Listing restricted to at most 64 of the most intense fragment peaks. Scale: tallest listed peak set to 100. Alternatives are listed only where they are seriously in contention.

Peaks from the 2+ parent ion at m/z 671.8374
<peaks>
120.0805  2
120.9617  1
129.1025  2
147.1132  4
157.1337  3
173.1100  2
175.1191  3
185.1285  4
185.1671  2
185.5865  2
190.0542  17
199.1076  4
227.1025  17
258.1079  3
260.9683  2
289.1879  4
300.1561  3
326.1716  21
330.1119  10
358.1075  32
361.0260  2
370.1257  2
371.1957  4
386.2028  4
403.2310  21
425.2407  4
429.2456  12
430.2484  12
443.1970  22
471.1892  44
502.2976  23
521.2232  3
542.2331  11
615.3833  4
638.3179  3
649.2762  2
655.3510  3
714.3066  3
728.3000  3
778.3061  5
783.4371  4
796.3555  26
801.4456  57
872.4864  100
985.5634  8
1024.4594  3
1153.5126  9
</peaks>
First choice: C(+39.99)DVIAEGIVNAAK
Assignment confidence: 70%
Neutral mass: 1341.660 Da
Peak annotations: 129.1025: y1-H2O, 147.1132: y1, 157.1337: IA-CO internal, 185.1285: IA internal, 258.1079: AEG internal, 289.1879: y3, 300.1561: EGI internal, 330.1119: a3, 358.1075: b3, 371.1957: IAEG internal, 386.2028: y4-NH3, 403.2310: y4, 443.1970: a4, 471.1892: b4, 502.2976: y5, 542.2331: b5, 615.3833: y6, 728.3000: b7, 783.4371: y8-H2O, 801.4456: y8, 872.4864: y9, 985.5634: y10

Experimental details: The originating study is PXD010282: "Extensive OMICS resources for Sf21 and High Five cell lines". Organisms in this study: Spodoptera frugiperda and Trichoplusia ni. The sample: strain: High Five; material: cells; extract: tryptic peptides, high pH reversed-phase prefractionated; method: MaxQuant Andromeda peak list, HCD FTMS. Enzyme: trypsin. Fragments with a clear isotope pattern were recalculated as singly charged ions.